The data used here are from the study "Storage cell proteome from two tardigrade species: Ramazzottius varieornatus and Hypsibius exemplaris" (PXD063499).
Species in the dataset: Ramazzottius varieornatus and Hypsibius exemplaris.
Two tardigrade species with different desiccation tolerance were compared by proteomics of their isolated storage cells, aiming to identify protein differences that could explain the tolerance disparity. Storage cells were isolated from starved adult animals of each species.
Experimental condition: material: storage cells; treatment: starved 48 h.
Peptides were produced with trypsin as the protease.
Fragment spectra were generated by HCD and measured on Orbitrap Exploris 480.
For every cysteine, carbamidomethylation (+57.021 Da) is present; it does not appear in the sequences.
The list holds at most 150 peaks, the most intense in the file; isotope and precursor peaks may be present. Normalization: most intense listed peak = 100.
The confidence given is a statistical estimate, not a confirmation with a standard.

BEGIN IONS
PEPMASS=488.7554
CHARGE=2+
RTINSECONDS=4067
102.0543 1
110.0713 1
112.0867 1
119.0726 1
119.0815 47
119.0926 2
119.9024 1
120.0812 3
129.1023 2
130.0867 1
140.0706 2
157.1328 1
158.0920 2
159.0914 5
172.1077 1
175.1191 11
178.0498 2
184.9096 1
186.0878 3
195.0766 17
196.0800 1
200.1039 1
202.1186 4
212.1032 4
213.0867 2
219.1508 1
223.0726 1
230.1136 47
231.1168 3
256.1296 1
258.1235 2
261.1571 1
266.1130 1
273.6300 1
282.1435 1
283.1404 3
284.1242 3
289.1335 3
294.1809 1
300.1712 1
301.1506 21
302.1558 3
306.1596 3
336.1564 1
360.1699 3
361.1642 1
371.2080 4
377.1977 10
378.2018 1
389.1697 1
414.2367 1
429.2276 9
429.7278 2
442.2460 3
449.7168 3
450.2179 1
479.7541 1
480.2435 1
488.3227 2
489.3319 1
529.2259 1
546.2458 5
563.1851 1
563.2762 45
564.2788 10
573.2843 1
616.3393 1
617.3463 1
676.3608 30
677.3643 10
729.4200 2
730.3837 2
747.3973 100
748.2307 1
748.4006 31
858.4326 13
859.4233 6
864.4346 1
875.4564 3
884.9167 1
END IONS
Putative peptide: TQAIWAMR
P(correct): 0.99
Molecular formula: C43H69N13O11S
Calculated monoisotopic mass: 975.4960 Da
Precursor mass error: +0.2 ppm
Share of listed intensity explained: 75%
Bonds covered: 7 of 7
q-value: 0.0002
Taxon: Ramazzottius varieornatus
Peak labels: 175.1191 (y1), 306.1596 (y2), 377.1977 (y3), 563.2762 (y4), 282.1435 (y4²⁺), 676.3608 (y5), 747.3973 (y6), 875.4564 (y7), 230.1136 (b2), 301.1506 (b3), 414.2367 (b4), 158.0920 (y1-NH3), 289.1335 (y2-NH3), 360.1699 (y3-NH3), 546.2458 (y4-NH3), 273.6300 (y4-NH3²⁺), 858.4326 (y7-NH3), 212.1032 (b2-H2O), 213.0867 (b2-NH3), 283.1404 (b3-H2O), 284.1242 (b3-NH3), 202.1186 (a2), 479.7541 (parent-H2O²⁺), 480.2435 (parent-NH3²⁺), 172.1077 (int QA-CO), 200.1039 (int QA), 258.1235 (int WA), 300.1712 (int IW), 371.2080 (int AIW), 442.2460 (int AIWA), 112.0867 (immonium R-NH3), 159.0914 (immonium W), 231.1168 (b2 13C), 302.1558 (b3 13C), 378.2018 (y3 13C), 564.2788 (y4 13C), 677.3643 (y5 13C), 748.4006 (y6 13C)